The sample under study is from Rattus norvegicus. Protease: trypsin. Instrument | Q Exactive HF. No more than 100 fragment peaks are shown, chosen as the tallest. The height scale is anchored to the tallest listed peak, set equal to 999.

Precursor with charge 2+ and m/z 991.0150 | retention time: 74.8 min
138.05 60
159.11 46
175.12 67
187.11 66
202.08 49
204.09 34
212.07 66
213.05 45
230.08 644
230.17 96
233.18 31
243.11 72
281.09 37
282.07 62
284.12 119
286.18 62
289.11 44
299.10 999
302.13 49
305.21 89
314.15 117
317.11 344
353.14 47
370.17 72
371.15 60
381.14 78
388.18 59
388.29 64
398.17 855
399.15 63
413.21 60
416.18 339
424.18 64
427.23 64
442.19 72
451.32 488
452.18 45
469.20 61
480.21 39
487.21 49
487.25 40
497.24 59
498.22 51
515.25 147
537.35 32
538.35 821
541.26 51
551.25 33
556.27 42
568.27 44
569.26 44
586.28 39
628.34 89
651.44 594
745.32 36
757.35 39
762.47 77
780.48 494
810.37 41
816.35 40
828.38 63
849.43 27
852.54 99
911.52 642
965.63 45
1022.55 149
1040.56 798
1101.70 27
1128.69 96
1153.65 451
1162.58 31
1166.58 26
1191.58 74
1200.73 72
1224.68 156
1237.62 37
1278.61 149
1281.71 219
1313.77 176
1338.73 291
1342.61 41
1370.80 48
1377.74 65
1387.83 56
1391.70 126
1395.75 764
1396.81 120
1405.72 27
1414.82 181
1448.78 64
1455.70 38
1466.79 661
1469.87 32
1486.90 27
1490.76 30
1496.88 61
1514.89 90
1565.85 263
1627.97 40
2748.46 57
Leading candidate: NDSVVAGGGAIEMELSK[+304.2071]
Confidence: 99%
Share of listed intensity explained: 77%
Bond coverage: 15 of 16
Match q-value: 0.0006
From protein: T-complex protein 1 subunit eta (Cct7, A0A8I6AR12)
Protein positions: 402-418
Observed mass: 1980.015 Da
Order not shown by the fragments: N1-D2
Fragment assignments:
mz,ion
299.10,b3-H2O+
398.17,b4-H2O+
538.35,y2+
1040.56,y6+
1395.75,y11+
1466.79,y12+
230.08,b2+
911.52,y5+
651.44,y3+
780.48,y4+
451.32,y1+
1153.65,y7+
317.11,b3+
416.18,b4+
1338.73,y10+
1565.85,y13+
1281.71,y9+
1224.68,y8+
1022.55,y6-H2O+
515.25,b5+
284.12,internal-DSV-H2O
305.21,tag ion
762.47,y4-H2O+
243.11,internal-AGGG
187.11,internal-SV
212.07,b2-H2O+
1377.74,y11-H2O+
1448.78,y12-H2O+
828.38,b10+
399.15,b4-NH3+
286.18,internal-SVV
497.24,b5-H2O+
388.18,a4+
498.22,b5-NH3+
202.08,a2+
302.13,internal-DSV
159.11,internal-SV-CO
213.05,b2-NH3+
289.11,a3+
568.27,b6-H2O+
569.26,b6-NH3+
810.37,b10-H2O+
487.25,a5+
586.28,b6+
757.35,b9+